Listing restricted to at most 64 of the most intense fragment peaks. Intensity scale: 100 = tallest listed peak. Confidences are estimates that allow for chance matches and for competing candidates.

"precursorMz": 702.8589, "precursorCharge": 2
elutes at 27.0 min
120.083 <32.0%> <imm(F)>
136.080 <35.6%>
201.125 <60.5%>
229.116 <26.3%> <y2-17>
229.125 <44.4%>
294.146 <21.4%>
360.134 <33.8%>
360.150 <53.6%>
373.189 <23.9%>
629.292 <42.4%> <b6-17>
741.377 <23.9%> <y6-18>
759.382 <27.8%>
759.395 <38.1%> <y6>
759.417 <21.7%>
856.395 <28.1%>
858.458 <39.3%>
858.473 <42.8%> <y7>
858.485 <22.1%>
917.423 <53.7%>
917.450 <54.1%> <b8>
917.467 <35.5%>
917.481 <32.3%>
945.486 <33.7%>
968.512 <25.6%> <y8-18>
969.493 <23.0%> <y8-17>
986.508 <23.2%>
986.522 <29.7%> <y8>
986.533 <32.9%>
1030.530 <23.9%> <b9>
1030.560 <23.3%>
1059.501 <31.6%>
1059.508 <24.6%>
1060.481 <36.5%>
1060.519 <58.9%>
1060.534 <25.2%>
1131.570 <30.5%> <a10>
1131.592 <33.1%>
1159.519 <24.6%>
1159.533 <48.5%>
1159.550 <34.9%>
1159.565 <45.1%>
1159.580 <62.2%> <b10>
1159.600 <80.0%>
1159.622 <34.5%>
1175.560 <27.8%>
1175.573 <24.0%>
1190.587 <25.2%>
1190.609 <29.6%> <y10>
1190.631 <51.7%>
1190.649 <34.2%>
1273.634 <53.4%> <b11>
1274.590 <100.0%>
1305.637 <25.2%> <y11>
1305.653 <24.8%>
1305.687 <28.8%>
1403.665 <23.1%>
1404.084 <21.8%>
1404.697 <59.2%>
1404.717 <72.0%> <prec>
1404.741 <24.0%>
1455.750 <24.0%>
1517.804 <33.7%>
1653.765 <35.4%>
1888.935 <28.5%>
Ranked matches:
* VDGFQVRDIENL (0.99)
Mods: none
Theoretical neutral mass: 1403.7045 Da
Bond coverage: 9 of 11
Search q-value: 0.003
Protein: Amino acid transporter heavy chain SLC3A2 (SLC3A2, P08195)
Residues: 342-353
Organism: Homo sapiens
Observed mass: 1403.703 Da
Order taken from the database: G3-F4, R7-D8

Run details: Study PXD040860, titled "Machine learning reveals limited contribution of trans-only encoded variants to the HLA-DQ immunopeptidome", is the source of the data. Sample species: Homo sapiens. Sample conditions: run type: fraction series; strain: IHW09072; material: HLA-homozygous B lymphoblastoid cells; medium: RPMI with 15% fetal bovine serum and sodium pyruvate; extract: HLA-DQ-bound peptides (SPVL3 antibody affinity eluate); fraction: RP-HPLC fraction 23. Data were acquired on peptides that had not been treated with a protease. MS/MS acquired on TripleTOF 5600.